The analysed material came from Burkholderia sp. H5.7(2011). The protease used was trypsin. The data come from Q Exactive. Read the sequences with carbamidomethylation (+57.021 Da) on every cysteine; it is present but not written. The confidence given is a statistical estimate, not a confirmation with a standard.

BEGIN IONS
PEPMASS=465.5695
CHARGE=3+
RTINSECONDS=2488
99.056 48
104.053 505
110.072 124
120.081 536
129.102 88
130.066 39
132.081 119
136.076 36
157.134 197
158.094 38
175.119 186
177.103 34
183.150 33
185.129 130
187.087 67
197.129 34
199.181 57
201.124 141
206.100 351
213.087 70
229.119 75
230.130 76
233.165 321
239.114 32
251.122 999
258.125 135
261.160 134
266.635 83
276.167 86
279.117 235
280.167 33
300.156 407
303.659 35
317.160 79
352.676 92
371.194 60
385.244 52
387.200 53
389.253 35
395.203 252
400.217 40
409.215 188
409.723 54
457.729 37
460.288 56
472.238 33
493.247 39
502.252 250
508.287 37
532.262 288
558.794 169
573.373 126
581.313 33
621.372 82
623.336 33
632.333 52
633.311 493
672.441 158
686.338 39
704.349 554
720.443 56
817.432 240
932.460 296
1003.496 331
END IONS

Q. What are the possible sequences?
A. MFLADLATHGYR, 99%

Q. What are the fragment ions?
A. M immonium 104.053, H immonium 110.072, F immonium 120.081, Y immonium 136.076, internal-LA-CO 157.134, y1-NH3 158.094, y1 175.119, internal-LA 185.129, internal-DL-CO 201.124, internal-DL 229.119, internal-FL-CO 233.165, internal-TH 239.114, a2 251.122, y4-NH3 2+ 258.125, internal-FL 261.160, y4 2+ 266.635, b2 279.117, internal-LAD 300.156, y5 2+ 317.160, y6 2+ 352.676, internal-ADLA 371.194, y3 395.203, y7-H2O 2+ 400.217, y7 2+ 409.215, y8-H2O 2+ 457.729, y9-H2O 2+ 493.247, y9 2+ 502.252, y4 532.262, y10 2+ 558.794, y11 2+ 632.333, y5 633.311, y6-H2O 686.338, y6 704.349, y7 817.432, y8 932.460, y9 1003.496

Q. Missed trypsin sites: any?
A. The peptide contains none.

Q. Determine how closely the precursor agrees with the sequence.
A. Taking 465.5677 as the calculated m/z, the error equals +3.9 ppm.

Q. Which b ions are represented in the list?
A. b2.